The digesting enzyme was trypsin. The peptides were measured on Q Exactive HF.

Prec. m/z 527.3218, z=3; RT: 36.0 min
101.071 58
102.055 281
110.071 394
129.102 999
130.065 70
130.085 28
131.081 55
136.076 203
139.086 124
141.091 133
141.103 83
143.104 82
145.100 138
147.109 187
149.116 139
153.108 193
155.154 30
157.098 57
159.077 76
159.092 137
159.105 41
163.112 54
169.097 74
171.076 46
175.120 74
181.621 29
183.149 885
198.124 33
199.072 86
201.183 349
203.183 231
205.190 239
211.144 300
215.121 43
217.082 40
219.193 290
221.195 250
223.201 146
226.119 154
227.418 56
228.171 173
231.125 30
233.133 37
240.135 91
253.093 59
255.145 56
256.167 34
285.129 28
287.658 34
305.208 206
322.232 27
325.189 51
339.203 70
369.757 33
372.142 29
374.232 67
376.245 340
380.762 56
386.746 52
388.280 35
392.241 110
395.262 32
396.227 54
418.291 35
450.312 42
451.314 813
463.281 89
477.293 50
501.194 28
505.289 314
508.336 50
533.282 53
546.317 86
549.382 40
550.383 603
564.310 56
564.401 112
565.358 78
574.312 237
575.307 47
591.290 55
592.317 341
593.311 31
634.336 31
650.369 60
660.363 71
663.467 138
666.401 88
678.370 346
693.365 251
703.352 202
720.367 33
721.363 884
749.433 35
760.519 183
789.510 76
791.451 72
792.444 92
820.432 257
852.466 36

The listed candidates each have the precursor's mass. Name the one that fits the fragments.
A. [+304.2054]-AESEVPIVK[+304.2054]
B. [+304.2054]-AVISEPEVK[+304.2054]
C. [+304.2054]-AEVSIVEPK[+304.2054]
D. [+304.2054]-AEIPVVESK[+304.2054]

Answer: A
b and y ions with a match: 10 for A, 3 for B, 3 for C and 3 for D.

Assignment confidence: confident, 99%
Interpreted peaks:
mz,ion
721.363,b4
451.314,y1
550.383,y2
592.317,b3
376.245,b1
505.289,b2
102.055,E immonium
820.432,b5
693.365,a4
574.312,b3-H2O
305.208,tag ion
703.352,b4-H2O
760.519,y4
663.467,y3
380.762,y4(2+)
477.293,a2